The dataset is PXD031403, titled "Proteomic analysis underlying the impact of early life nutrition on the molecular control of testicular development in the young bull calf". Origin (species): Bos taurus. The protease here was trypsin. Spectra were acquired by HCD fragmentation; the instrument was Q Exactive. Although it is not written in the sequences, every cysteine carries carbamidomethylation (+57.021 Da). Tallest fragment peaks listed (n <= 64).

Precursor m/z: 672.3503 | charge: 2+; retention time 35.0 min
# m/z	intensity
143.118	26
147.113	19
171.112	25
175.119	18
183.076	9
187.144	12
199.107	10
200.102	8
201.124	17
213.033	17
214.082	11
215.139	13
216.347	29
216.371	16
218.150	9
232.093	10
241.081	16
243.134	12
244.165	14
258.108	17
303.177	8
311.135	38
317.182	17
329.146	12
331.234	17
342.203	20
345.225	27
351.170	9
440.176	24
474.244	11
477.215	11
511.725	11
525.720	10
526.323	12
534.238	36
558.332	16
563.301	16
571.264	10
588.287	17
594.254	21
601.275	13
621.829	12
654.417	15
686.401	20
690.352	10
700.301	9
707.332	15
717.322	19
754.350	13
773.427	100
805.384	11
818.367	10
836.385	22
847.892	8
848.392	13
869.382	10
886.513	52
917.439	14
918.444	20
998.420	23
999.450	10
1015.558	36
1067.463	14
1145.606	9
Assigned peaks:
y1 175.119
y3 345.225
y5 558.332
y6 686.401
y7 773.427
y8 886.513
y9 1015.558
b3 329.146
b5 571.264
y10-H2O++ 563.301
b2-H2O 183.076
b3-H2O 311.135
b4-H2O 440.176
What it could be:
1. EAQELSQNVAVR [confident]
Precursor mass error: +1.5 ppm | Explained intensity: 34% | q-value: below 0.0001 | Taxon: Bos taurus | Order not shown by the fragments: E1-Q3, N8-V9, A10-V11
Apparently also in the isolation window: AVVVHAGEDDMGRGGNQASLENGNAGR, charge 4, m/z 671.07; its peaks: b2 171.112, y3 303.177, y5 474.244, y6 588.287, y9 917.439